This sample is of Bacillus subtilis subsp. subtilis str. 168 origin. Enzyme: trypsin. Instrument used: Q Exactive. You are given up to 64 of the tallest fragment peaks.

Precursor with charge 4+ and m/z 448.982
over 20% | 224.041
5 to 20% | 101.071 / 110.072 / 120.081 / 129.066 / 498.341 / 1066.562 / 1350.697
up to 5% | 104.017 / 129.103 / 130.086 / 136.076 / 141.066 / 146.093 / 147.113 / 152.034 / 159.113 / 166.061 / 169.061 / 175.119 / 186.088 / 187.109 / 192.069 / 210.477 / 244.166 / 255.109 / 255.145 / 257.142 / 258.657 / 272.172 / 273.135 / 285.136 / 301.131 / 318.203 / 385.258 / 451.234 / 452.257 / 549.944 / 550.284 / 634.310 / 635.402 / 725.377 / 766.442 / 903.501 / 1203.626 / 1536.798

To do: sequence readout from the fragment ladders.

For precursor m/z 448.982 and charge 4+: neutral mass 1791.899 Da.

We read the y series from the C-terminus, starting from water plus a proton (19.018):
y1 175.119: +156.101 = R
y2 272.172: +97.053 = P
y3 385.258: +113.086 = L/I
y4 498.341: +113.083 = L/I
y5 635.402: +137.061 = H
y6 766.442: +131.040 = M
y7 903.501: +137.059 = H
y8 1066.562: +163.061 = Y
y9 1203.626: +137.064 = H
y10 1350.697: +147.071 = F
y12 1536.798: +186.101 = a gap that could be S + V
Whole peptide (MH+) minus the last y ion: 256.11 = perhaps Q + Q

That gives [gap 256.11][gap 186.101]FHYHMHLLPR; these steps do not settle the rest. Each L may be isoleucine.

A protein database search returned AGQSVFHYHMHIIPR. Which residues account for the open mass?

256.11 Da is AGQ, whose residues add up to 256.117.
186.101 Da is SV, whose residues add up to 186.100.
The whole peptide comes to 1791.899 Da, against 1791.899 measured.

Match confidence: 99%
Peak identities: a2 = 101.071; imm. H = 110.072; imm. F = 120.081; b2 = 129.066; imm. Y = 136.076; y1 = 175.119; y2-NH3 = 255.145; y2 = 272.172; y5²⁺ = 318.203; y3 = 385.258; y7²⁺ = 452.257; y4 = 498.341; y5 = 635.402; y11²⁺ = 725.377; y6 = 766.442; y7 = 903.501; y8 = 1066.562; y9 = 1203.626; y10 = 1350.697; y12 = 1536.798